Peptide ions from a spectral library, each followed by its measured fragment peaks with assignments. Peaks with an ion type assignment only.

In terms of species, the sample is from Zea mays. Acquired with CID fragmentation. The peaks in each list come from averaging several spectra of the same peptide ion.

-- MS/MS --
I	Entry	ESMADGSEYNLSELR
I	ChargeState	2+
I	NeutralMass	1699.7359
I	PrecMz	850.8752
       m/e      Abund annotation
   217.076          9         b2
   288.198         15         y2
   318.105         14 internal MAD
   330.106         55     b3-H2O
   348.115         36         b3
   391.158          5         a4
   401.142         27     b4-H2O
   417.237         27         y3
   419.152         28         b4
   504.270         85         y4
   516.166         32     b5-H2O
   534.176         43         b5
   573.187         27     b6-H2O
   591.198         16         b6
   617.353         44         y5
   641.788         10     y11^2+
   660.220         27     b7-H2O
   668.800          7 y12-NH3^2+
   677.309         22     y12^2+
   678.230         25         b7
   731.394         84         y6
   733.822          9 y13-H2O^2+
   742.828         40     y13^2+
   786.339          9     y14^2+
   786.845         10 y14^2+ 13C
   789.261         25     b8-H2O
   807.272         25         b8
   841.857         29 prec-H2O^2+
   842.358         45 prec-NH3^2+
   894.456        100         y7
   952.325         13     b9-H2O
   970.330         14         b9
  1023.497         60         y8
  1084.371         10        b10
  1110.528         36         y9
  1167.550         71        y10
  1179.447         10    b11-H2O
  1197.457         10        b11
  1282.574         53        y11
  1353.609         28        y12
Certainty: 0.99